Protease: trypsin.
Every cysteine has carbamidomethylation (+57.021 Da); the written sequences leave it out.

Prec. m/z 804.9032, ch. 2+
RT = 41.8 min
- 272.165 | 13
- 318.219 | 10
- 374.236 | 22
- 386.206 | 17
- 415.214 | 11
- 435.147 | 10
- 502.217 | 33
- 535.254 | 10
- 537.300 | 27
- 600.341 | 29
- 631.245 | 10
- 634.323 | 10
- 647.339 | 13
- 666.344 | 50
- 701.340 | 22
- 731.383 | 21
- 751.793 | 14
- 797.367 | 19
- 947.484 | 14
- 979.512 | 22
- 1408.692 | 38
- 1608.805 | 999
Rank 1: SLDDAKAEIEYGLGK - 0.99
Elemental formula: C70H113N17O26
Error: -7.7 ppm
Intensity explained: 87%
Backbone bonds with an ion: 8 of 14
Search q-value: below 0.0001
Ion assignments:
- 272.165 | 13 unknown
- 318.219 | 10 unknown
- 374.236 | 22 y4
- 386.206 | 17 unknown
- 415.214 | 11 unknown
- 435.147 | 10 unknown
- 502.217 | 33 b5
- 535.254 | 10 unknown
- 537.300 | 27 y5
- 600.341 | 29 unknown
- 631.245 | 10 unknown
- 634.323 | 10 unknown
- 647.339 | 13 y12++
- 666.344 | 50 y6
- 701.340 | 22 b7
- 731.383 | 21 unknown
- 751.793 | 14 unknown
- 797.367 | 19 unknown
- 947.484 | 14 unknown
- 979.512 | 22 y9
- 1408.692 | 38 y13
- 1608.805 | 999 parent